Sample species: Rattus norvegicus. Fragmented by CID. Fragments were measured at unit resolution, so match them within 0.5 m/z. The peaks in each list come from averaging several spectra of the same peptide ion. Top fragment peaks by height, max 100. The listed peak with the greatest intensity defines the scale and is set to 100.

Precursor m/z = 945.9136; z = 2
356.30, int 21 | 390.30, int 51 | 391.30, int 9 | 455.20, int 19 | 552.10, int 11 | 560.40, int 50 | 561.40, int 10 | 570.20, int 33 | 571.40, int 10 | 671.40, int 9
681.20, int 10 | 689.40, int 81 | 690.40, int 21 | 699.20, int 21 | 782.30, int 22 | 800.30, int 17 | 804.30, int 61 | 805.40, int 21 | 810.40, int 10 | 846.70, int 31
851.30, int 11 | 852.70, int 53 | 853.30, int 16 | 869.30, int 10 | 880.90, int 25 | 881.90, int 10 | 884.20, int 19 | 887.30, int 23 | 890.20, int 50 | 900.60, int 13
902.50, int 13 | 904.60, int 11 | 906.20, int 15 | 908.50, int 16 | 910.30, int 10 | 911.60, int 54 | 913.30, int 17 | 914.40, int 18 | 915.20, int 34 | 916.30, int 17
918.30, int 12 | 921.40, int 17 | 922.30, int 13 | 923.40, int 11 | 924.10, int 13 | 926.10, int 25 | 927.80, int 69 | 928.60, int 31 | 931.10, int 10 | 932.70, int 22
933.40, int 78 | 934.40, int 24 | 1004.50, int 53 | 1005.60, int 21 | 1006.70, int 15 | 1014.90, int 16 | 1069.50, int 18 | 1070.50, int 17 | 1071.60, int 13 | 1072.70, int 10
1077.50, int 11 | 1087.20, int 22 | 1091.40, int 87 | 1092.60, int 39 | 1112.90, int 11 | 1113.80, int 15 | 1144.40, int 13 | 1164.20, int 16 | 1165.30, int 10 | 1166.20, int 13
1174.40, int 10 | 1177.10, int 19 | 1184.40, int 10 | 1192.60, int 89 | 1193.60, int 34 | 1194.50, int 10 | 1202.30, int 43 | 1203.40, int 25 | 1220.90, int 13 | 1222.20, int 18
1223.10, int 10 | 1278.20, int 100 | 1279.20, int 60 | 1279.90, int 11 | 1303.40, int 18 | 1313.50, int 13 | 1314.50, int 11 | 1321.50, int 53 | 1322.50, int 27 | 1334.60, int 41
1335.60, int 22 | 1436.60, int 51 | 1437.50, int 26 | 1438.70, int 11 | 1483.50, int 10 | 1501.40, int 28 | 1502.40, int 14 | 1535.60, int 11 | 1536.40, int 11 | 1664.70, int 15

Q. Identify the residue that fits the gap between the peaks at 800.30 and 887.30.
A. Subtraction gives 87.00, which matches the residue mass of serine (S) (87.03).

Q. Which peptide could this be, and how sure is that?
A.
1. PEEVDETSAEDEGISQR	99%

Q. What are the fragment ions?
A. b3+ (356.30), y3+ (390.30), y3+ M+1 (391.30), b4+ (455.20), b5-H2O+ (552.10), y5+ (560.40), y5+ M+1 (561.40), b5+ (570.20), y6-H2O+ or a6+ (671.40), b6-H2O+ (681.20), y6+ (689.40), y6+ M+1 (690.40), b6+ (699.20), b7-H2O+ (782.30), b7+ (800.30), y7+ (804.30), y7+ M+1 (805.40), b8-H2O+ (869.30), b8+ (887.30), y8+ (933.40), y8+ M+1 (934.40), y9+ (1004.50), y9+ M+1 (1005.60), b10-H2O+ (1069.50), y10+ (1091.40), y10+ M+1 (1092.60), b11-H2O+ (1184.40), y11+ (1192.60), y11+ M+1 (1193.60), b11+ (1202.30), b11+ M+1 (1203.40), b12-H2O+ (1313.50), b12-H2O+ M+1 (1314.50), y12+ (1321.50), y12+ M+1 (1322.50), y13+ (1436.60), y13+ M+1 (1437.50), b14-H2O+ (1483.50), b14+ (1501.40), b14+ M+1 (1502.40), y14+ (1535.60), y14+ M+1 (1536.40), y15+ (1664.70)

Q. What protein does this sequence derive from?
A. Chloride intracellular channel protein 1 (Clic1, Q6MG61), residues 149 to 165.

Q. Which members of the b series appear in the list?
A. b3, b4, b5, b6, b7, b8, b11 and b14.

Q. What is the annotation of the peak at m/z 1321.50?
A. What appears at m/z 1321.50 is y12+, namely the last 12 residues (ETSAEDEGISQR), charge 1+.